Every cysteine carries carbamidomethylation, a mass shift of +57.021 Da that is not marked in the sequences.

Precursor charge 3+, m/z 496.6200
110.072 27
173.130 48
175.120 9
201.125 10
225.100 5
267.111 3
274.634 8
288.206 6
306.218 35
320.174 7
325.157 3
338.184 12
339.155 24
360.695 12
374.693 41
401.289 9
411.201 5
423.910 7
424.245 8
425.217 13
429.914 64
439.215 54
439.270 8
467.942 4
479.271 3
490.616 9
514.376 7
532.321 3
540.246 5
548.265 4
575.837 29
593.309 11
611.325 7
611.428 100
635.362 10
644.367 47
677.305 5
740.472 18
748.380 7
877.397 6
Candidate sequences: {"SIHSSVHEPLLIR": "99%"}
Calculated monoisotopic mass: 1486.8256 Da
Mass error: +8.4 ppm
Protein: Leucine-rich repeat-containing protein 4C (LRRC4C, Q9HCJ2)
Species: Homo sapiens
Observed mass: 1486.838 Da
Order not fixed by the main ion series: S1-I2, S5-V6
Interpreted peaks: 110.072 [immonium H] | 173.130 [a2] | 175.120 [y1] | 201.125 [b2] | 225.100 [int. HS] | 267.111 [int. HE] | 288.206 [y2] | 306.218 [y5²⁺] | 320.174 [b3-H2O] | 338.184 [b3] | 374.693 [b7²⁺] | 401.289 [y3] | 411.201 [int. HSSV] | 425.217 [b4] | 429.914 [y11³⁺] | 439.215 [b8²⁺] | 439.270 [y7²⁺] | 490.616 [p-H2O³⁺] | 514.376 [y4] | 532.321 [y9²⁺] | 575.837 [y10²⁺] | 593.309 [b6-H2O] | 611.325 [b6] | 611.428 [y5] | 635.362 [y11-H2O²⁺] | 644.367 [y11²⁺] | 740.472 [y6] | 748.380 [b7]

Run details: The sample originates from Homo sapiens. Spectra were acquired by HCD fragmentation.